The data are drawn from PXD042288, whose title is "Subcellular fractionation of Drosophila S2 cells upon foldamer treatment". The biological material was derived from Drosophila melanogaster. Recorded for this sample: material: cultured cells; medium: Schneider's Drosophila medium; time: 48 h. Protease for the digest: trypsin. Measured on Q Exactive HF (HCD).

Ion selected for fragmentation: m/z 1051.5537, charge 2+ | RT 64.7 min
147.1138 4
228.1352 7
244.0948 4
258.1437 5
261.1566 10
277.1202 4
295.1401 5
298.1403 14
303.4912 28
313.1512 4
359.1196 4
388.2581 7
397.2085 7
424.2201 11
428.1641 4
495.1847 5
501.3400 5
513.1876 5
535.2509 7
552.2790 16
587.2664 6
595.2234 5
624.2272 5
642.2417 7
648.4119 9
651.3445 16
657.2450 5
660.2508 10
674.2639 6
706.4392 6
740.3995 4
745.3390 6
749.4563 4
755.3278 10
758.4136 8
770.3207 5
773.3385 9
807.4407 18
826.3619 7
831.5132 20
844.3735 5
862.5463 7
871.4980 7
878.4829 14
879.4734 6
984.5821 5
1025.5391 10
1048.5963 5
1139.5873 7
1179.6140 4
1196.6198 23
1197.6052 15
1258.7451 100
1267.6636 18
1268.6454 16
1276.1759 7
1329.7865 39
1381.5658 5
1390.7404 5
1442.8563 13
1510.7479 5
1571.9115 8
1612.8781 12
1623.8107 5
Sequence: ADGGTEELAPLADLTFLLQK
Probability: 0.99
Formula: C94H152N22O32
Precursor error: -0.7 ppm
Explained intensity: 40%
Cleavages seen: 11 of 19
Species: Drosophila melanogaster
Precursor neutral mass: 2101.093 Da
Fragment assignments:
| m/z | ion |
|---|---|
| 147.1138 | y1 |
| 388.2581 | y3 |
| 501.3400 | y4 |
| 648.4119 | y5 |
| 749.4563 | y6 |
| 862.5463 | y7 |
| 1258.7451 | y11 |
| 1329.7865 | y12 |
| 1442.8563 | y13 |
| 1571.9115 | y14 |
| 244.0948 | b3 |
| 660.2508 | b7 |
| 773.3385 | b8 |
| 844.3735 | b9 |
| 258.1437 | y2-NH3 |
| 642.2417 | b7-H2O |
| 755.3278 | b8-H2O |
| 826.3619 | b9-H2O |
| 745.3390 | a8 |
| 397.2085 | PLAD internal |